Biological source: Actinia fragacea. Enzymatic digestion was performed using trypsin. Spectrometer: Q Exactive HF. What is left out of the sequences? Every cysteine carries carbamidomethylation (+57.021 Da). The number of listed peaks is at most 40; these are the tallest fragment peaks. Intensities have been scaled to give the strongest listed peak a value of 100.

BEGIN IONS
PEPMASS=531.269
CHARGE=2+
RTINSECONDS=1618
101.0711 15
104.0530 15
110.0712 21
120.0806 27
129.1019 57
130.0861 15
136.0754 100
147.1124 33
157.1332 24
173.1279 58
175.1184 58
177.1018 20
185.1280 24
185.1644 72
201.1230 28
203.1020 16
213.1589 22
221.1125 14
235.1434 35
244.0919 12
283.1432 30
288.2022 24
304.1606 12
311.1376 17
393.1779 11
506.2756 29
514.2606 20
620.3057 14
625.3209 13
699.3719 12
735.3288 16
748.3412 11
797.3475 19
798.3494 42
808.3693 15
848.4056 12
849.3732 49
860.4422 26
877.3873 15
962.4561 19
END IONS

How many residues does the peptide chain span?
Peptide length = 9 residues.

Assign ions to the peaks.
147.1124 = y1, 393.1779 = y3, 620.3057 = y5, 735.3288 = y6, 849.3732 = y7, 962.4561 = y8, 213.1589 = b2, 129.1019 = y1-H2O, 130.0861 = y1-NH3, 185.1644 = a2, 101.0711 = immonium Q, 104.0530 = immonium M

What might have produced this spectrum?
VLNDVQDMK
ID confidence: firm, 99%
Could also be: nothing close

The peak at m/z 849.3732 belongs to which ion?
The peak at m/z 849.3732 is assigned to y7, which represents the last 7 residues (NDVQDMK), charge 1+.

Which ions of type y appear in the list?
y1, y3, y5, y6, y7 and y8.

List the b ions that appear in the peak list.
b2.

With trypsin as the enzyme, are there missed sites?
No missed sites.